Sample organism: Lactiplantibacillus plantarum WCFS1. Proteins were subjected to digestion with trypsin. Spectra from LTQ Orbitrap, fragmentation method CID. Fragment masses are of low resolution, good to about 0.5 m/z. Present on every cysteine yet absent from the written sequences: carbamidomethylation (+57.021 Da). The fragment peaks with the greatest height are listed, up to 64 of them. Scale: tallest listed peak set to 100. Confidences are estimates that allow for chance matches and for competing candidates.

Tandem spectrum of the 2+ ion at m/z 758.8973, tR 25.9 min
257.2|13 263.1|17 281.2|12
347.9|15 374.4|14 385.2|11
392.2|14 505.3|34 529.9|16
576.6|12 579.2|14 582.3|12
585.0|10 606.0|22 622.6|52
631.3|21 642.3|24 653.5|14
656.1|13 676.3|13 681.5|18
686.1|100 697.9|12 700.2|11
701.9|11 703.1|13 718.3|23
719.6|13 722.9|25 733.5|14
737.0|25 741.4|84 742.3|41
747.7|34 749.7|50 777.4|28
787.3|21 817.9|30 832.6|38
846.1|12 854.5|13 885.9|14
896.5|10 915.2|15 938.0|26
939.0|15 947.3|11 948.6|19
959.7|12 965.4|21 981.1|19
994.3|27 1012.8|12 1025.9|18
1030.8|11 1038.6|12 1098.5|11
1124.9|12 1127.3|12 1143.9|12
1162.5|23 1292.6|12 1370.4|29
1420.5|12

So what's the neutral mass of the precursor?
From (m/z − 1.00728) × 2 we get 1515.780 Da.

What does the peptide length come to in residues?
14 residues in total.

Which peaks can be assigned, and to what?
y3: 374.4
y4: 505.3
y6: 718.3
y8: 947.3
y10: 1162.5
y11²⁺: 631.3
b13: 1370.4
b10-H2O: 994.3
parent-H2O²⁺: 749.7

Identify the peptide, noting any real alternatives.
{"GVVVSQNDNVMNLK": 0.99}

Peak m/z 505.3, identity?
The ion observed at m/z 505.3 is y4. It represents the last 4 residues (MNLK), charge 1+.

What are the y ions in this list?
y3, y4, y6, y8, y10 and y11.

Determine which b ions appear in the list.
b13.